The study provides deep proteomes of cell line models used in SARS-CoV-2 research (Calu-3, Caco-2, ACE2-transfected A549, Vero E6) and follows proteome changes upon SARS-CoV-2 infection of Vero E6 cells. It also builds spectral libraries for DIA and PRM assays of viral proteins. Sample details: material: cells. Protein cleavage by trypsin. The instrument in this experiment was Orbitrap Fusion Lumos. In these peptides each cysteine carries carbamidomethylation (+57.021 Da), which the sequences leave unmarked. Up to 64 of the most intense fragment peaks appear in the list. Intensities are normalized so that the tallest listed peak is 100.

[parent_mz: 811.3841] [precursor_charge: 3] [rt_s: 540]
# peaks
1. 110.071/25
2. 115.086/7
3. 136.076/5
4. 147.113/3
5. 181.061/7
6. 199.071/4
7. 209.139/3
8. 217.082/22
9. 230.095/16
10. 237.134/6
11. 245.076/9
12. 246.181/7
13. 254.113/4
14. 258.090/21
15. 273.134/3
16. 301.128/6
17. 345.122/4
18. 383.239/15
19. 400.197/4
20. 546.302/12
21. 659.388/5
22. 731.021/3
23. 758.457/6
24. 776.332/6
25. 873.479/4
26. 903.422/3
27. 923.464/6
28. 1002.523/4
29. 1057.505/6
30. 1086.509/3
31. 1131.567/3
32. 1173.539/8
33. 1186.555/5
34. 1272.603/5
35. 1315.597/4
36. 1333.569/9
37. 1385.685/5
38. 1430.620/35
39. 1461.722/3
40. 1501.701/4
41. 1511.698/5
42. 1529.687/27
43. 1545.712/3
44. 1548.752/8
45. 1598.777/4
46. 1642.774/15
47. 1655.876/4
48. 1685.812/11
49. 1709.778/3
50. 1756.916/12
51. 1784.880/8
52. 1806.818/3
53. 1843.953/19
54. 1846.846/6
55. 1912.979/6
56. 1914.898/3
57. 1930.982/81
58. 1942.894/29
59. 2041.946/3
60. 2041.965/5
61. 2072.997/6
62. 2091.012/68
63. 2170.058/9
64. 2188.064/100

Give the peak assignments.
147.113 -> y1 +K; 246.181 -> y2 +V; 383.239 -> y3 +H; 546.302 -> y4 +Y; 659.388 -> y5 +I; 758.457 -> y6 +V; 873.479 -> y7 +D; 1002.523 -> y8 +E; 1131.567 -> y9 +E; 1655.876 -> y14; 1756.916 -> y15 +T; 1843.953 -> y16 +S; 1930.982 -> y17 +S; 2091.012 -> y18 +C; 2188.064 -> y19 +P; 245.076 -> b2 +DE; 1430.620 -> b13; 1912.979 -> y17-H2O; 2072.997 -> y18-H2O; 2170.058 -> y19-H2O; 217.082 -> a2; 209.139 -> internal HV-CO; 230.095 -> internal PC-CO; 237.134 -> internal HV; 258.090 -> internal PC; 273.134 -> internal YH-CO; 301.128 -> internal YH; 345.122 -> internal PCS; 400.197 -> internal YHV; 110.071 -> H immonium; 136.076 -> Y immonium

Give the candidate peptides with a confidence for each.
{"DEPCSSTSRPALEEDVIYHVK": "99%"}

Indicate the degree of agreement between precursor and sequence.
We calculate m/z 811.3848, so the error is -0.9 ppm.

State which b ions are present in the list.
b2 and b13.